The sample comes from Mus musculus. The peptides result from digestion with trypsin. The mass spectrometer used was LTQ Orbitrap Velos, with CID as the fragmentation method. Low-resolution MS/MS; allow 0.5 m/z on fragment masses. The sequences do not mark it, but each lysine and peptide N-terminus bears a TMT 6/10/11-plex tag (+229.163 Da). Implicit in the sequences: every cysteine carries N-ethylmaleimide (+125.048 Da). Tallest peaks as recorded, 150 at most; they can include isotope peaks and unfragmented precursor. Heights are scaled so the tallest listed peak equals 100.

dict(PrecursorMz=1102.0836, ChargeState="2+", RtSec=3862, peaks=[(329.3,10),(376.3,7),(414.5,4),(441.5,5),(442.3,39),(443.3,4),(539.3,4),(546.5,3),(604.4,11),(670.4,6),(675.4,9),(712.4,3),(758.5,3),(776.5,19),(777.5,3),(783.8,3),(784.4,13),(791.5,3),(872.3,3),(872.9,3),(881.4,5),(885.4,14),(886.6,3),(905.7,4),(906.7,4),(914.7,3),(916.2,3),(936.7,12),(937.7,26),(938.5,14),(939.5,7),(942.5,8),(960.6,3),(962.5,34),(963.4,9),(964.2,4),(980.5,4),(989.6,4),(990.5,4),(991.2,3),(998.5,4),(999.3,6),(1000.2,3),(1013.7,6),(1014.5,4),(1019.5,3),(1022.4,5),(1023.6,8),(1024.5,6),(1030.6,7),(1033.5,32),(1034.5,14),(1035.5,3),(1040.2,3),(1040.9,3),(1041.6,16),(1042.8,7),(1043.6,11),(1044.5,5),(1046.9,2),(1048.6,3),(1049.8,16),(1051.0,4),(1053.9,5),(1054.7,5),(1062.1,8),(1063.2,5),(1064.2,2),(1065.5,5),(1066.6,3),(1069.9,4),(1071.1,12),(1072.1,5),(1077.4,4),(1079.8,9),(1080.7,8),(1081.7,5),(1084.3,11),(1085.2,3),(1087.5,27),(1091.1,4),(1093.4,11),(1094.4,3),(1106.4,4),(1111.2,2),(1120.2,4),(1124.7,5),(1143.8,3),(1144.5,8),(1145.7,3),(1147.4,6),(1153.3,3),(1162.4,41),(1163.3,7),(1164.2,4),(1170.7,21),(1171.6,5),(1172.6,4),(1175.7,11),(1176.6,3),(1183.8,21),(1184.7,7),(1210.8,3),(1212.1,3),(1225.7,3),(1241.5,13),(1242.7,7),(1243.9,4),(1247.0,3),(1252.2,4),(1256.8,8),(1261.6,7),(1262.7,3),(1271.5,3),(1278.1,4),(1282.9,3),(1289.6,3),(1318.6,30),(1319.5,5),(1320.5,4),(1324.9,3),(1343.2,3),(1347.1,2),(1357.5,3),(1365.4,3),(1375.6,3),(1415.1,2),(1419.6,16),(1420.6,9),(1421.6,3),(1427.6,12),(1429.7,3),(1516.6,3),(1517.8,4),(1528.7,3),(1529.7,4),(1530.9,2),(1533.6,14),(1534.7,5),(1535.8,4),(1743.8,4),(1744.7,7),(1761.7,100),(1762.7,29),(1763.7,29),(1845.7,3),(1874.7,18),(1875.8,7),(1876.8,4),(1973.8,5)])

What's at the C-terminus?
Residue: lysine (K).

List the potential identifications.
VLPMNTGVEAGETACK
Confidence: 99%
Not ruled out: none found

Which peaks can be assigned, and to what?
b1 (329.3) | y1 (376.3) | b2 (442.3) | b2 isotope (443.3) | b3 (539.3) | y2 (604.4) | b4 (670.4) | y3 (675.4) | y4 (776.5) | y4 isotope (777.5) | b5 (784.4) | b6 (885.4) | b7 (942.5) | y6 (962.5) | y6 isotope (963.4) | b8-H2O (1023.6) | y7 (1033.5) | y7 isotope (1034.5) | b8 (1041.6) | b8 isotope (1042.8) | y8-H2O (1144.5) | y8-H2O isotope (1145.7) | y8 (1162.4) | y8 isotope (1163.3) | b9 (1170.7) | b9 isotope (1171.6) | b10 (1241.5) | b10 isotope (1242.7) | y9 (1261.6) | y9 isotope (1262.7) | y10 (1318.6) | y10 isotope (1319.5) | y11 (1419.6) | y11 isotope (1420.6) | b12 (1427.6) | y12-NH3 (1516.6) | b13 (1528.7) | b13 isotope (1529.7) | y12 (1533.6) | y12 isotope (1534.7) | y14-H2O (1743.8) | y14-NH3 (1744.7) | y14 (1761.7) | y14 isotope (1762.7) | y15 (1874.7) | y15 isotope (1875.8)

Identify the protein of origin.
Ornithine aminotransferase, mitochondrial (Oat, P29758), residues 136 to 151.

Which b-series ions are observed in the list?
b1, b2, b3, b4, b5, b6, b7, b8, b9, b10, b12 and b13.

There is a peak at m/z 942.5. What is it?
The peak at m/z 942.5 is assigned to b7, which represents the first 7 residues (VLPMNTG), charge 1+.

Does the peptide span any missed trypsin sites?
No site was missed.